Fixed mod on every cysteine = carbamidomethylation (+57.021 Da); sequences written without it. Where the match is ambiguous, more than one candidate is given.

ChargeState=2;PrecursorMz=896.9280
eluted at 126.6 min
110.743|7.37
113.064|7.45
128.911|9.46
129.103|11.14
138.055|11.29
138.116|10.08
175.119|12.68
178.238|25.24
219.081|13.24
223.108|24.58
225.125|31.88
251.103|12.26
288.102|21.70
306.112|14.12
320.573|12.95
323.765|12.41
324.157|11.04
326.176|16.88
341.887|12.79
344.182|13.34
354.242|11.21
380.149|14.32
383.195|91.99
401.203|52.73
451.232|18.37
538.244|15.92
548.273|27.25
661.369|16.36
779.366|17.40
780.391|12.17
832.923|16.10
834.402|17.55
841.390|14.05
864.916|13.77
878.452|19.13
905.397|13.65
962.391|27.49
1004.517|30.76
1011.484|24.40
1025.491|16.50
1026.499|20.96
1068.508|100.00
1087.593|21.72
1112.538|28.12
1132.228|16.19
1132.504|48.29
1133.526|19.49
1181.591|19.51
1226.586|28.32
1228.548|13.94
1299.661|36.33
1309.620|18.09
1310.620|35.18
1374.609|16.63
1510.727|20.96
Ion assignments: y1 +R 175.12, y9 962.39, y10^2 +L 538.24, y11 +G 1132.50, b3 +[Acetyl]-SLT 344.18, b4 +G 401.20, b5 +F 548.27, y10-CH4SO 1011.48, y11-CH4SO 1068.51, y12-CH4SO 1181.59, y12-NH3 1228.55, b2-H2O 225.13, b3-H2O 326.18, b4-H2O 383.20
Proposed sequence: [Acetyl]-SLTGFIGLGNM[Oxidation]GGHM[Oxidation]AR
How sure: 90%
Mass error: +1.0 ppm | Bond coverage: 7 of 16 | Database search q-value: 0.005 | Source protein: Probable 3-hydroxyisobutyrate dehydrogenase, mitochondrial (B0250.5, Q9XTI0) | Residues: 2-18 | Residues the ladder does not order: S1-T3, G9-A16
Apparently also in the isolation window: AM[Oxidation]SIM[Oxidation]NSFVNDVFER (2+), giving b2 219.08, b3 306.11, y3 451.23, y6 779.37, y9 1112.54, y10 1226.59

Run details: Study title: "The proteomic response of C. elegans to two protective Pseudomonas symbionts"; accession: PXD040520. Sampled organism(s): Caenorhabditis elegans. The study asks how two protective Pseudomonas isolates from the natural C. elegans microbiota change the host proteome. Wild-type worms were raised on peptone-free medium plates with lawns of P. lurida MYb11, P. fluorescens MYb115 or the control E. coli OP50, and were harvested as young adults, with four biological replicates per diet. Experimental condition: material: whole body; genotype: wild type; treatment: Pseudomonas lurida MYb11; time: 12 h post L4 (young adult); medium: peptone-free medium plates. The enzyme used for digestion was trypsin. Precursors were fragmented using HCD; instrument: Orbitrap Fusion Lumos.